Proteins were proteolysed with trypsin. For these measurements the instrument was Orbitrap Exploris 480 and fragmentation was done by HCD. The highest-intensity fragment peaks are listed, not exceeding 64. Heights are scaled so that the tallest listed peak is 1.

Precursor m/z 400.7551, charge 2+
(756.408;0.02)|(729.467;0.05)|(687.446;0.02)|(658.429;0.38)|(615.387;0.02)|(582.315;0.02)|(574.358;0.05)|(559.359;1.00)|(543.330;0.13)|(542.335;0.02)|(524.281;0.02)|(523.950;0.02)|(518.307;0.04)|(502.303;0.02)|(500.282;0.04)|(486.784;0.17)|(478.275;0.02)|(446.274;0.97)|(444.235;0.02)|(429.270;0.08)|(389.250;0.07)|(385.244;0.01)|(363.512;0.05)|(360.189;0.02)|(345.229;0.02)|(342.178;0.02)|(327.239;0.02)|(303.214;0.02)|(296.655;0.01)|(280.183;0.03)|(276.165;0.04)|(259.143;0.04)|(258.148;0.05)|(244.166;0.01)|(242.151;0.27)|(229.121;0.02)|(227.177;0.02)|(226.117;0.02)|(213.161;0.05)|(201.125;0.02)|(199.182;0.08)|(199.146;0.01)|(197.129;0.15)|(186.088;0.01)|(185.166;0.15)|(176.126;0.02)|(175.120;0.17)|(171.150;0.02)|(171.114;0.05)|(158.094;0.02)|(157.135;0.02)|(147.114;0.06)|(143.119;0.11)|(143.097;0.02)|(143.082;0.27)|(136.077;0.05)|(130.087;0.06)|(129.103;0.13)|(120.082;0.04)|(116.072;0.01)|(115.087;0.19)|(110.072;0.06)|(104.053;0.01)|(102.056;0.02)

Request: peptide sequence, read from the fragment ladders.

With a charge of 2+, the precursor at m/z 400.7551 amounts to 799.496 Da as a neutral molecule.

Starting from water plus a proton (19.018), the y series reads from the C-terminus:
y1 175.120: +156.102 = R
y2 276.165: +101.045 = T
y3 389.250: +113.085 = L/I
y4 446.274: +57.024 = G
y5 559.359: +113.085 = L/I
y6 658.429: +99.070 = V
y7 729.467: +71.038 = A
Gap between the last y ion and the whole peptide (MH+): 71.04 = A

b series | from N-terminus | start H+ (1.007):
b2 143.082: +142.075 = possibly A + A
b3 242.151: +99.069 = V

Record: peptide AAVLGLTR, matched; mass 799.492 Da, calculated. The ladders do not distinguish L from I.

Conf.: confident
Fragment annotation: a2 at 115.09, b2 at 143.08, AV-CO internal at 143.12, y1-NH3 at 158.09, AV internal at 171.11, y1 at 175.12, VL-CO internal at 185.17, VL internal at 213.16, b3 at 242.15, y2-NH3 at 259.14, y2 at 276.17, y5²⁺ at 280.18, LGLT internal at 385.24, y3 at 389.25, y4 at 446.27, y5-NH3 at 542.34, y5 at 559.36, y6 at 658.43, y7 at 729.47